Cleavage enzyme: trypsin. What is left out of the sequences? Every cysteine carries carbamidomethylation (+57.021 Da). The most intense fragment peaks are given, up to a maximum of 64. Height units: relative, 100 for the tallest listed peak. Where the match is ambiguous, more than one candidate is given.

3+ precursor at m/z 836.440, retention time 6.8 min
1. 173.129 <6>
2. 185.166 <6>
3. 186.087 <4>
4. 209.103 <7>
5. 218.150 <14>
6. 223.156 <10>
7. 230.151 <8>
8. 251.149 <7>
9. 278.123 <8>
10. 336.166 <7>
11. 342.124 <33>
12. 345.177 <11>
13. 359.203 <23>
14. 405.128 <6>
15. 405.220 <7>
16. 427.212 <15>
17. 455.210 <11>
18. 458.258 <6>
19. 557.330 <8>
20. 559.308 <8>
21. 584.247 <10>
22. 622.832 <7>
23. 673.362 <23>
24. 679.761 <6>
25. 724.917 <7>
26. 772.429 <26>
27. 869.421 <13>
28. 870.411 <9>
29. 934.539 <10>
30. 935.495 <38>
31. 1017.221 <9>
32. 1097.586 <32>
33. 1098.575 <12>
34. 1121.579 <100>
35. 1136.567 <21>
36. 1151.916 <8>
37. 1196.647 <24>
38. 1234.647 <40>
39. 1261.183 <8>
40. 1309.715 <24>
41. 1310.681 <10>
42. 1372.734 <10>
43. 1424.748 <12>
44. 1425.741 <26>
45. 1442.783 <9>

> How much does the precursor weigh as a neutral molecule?
2506.298 Da, obtained as 3 × (m/z − 1.00728).

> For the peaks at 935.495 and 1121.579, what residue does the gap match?
Gap: 186.084 | Match: tryptophan (W) | Residue mass: 186.079

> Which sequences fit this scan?
M[Oxidation]GHIELATPVAHIWYVNSLPSR
Confidence: 90%

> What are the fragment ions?
209.103 int AH | 223.156 int HI-CO | 251.149 int HI | 278.123 b(3)-CH4SO | 342.124 b(3) | 359.203 y(3) | 405.220 int PVAH | 427.212 a(4) | 455.210 b(4) | 559.308 y(5) | 584.247 b(5) | 673.362 y(6) | 772.429 y(7) | 869.421 b(8) | 870.411 b(8) 13C | 935.495 y(8) | 1121.579 y(9) | 1136.567 b(11) | 1234.647 y(10) | 1424.748 y(12)-H2O | 1425.741 y(12)-NH3 | 1442.783 y(12)